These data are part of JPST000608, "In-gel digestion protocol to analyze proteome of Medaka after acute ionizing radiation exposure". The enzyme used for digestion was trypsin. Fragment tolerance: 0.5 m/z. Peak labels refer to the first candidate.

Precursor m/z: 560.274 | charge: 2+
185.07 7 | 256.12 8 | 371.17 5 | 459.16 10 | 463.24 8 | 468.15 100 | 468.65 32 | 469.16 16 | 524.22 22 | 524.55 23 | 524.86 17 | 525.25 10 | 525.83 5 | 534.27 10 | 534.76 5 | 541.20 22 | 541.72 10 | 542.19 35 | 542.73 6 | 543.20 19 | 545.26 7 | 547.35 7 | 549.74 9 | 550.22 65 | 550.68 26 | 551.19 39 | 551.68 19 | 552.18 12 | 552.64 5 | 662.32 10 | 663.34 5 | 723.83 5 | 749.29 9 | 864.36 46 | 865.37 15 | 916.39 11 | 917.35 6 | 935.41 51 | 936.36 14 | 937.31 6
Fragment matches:
* 185.07 = b2+
* 256.12 = b3+
* 371.17 = b4+
* 459.16 = y9-H2O++
* 463.24 = y4+
* 468.15 = y9++
* 524.86 = y10++
* 534.27 = y5+
* 662.32 = y6+
* 663.34 = y6+ M+1
* 749.29 = y7+
* 864.36 = y8+
* 865.37 = y8+ M+1
* 916.39 = b9+
* 935.41 = y9+
* 936.36 = y9+ M+1
What it could be:
  ALAN(deam)SQAC(cam)VGK: near certain, 98%
Mods: deamidation on N4 and carbamidomethylation on C8; Formula: C45H78N14O17S; Calculated monoisotopic mass: 1118.5390 Da; Explained intensity: 44%; Backbone bonds with an ion: 8 of 10; Neutral mass: 1118.533 Da; Residues the ladder does not order: C8-V9, G10-K11